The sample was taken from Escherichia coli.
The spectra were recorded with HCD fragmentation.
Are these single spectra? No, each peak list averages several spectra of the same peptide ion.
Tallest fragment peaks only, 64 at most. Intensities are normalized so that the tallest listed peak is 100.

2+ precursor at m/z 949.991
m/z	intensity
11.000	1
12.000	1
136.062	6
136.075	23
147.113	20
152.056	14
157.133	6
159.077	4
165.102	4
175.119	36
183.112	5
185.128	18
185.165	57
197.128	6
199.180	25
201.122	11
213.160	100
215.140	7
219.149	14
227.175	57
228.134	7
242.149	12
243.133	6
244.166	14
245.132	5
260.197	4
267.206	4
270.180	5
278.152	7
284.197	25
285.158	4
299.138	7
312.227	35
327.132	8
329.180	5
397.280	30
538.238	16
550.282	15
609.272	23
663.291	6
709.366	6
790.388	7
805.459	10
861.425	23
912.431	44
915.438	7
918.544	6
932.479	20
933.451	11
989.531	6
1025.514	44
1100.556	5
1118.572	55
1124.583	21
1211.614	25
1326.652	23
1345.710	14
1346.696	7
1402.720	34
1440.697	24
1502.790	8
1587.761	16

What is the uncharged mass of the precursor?
Mass (neutral) 1897.967 Da, computed as (m/z − 1.00728) × 2.

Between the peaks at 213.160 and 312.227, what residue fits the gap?
The separation is 99.067, consistent with valine (V) at residue mass 99.068.

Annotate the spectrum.
y1+ +K: 147.11
y2+ +M: 278.15
y4+ +ME: 538.24
y5+ +A: 609.27
y8+ +GFV: 912.43
y9+ +L: 1025.51
y10+ +V: 1124.58
y11+ +S: 1211.61
y12+ +N(deam): 1326.65
y13+ +N: 1440.70
y14+ +F: 1587.76
b2+ +IV: 213.16
b3+ +V: 312.23
a2+: 185.17
internal-VLG: 270.18

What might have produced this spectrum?
* IVVFNN(deam)SVLGFVAMEMK | 0.90
* IVVFN(deam)NSVLGFVAMEMK | 0.05
The doubt is over which residue is modified.

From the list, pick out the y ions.
y1, y2, y4, y5, y8, y9, y10, y11, y12, y13 and y14.

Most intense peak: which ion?
That's b2+ at m/z 213.160, in other words the first 2 residues (IV), charge 1+.